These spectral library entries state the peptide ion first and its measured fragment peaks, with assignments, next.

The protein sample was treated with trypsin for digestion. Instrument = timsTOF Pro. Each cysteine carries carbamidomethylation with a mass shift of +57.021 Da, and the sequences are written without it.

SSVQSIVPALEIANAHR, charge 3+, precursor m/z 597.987
239.594(102)
288.201(268)
328.165(108)
371.157(104)
377.219(106)
381.246(95) "IVPA internal"
393.205(110)
411.219(267) "PALE internal"
428.242(153)
445.696(101)
480.687(96)
480.704(106)
488.249(180)
497.256(253) "y4"
498.253(131)
543.287(207)
546.293(999) "y10^2+"
554.740(108)
568.289(540) "y5"
574.250(99)
581.243(99)
589.293(117)
589.506(103)
595.825(144) "y11^2+"
596.334(114)
661.276(112)
662.267(95)
671.339(329)
681.373(357) "y6"
682.388(107)
683.360(91) "b7-H2O"
742.378(161)
743.384(259)
799.417(91)
810.420(571) "y7"
839.474(91)
923.497(185) "y8"
940.476(105)
994.557(122) "y9"
1091.580(802) "y10"
ID confidence: 99%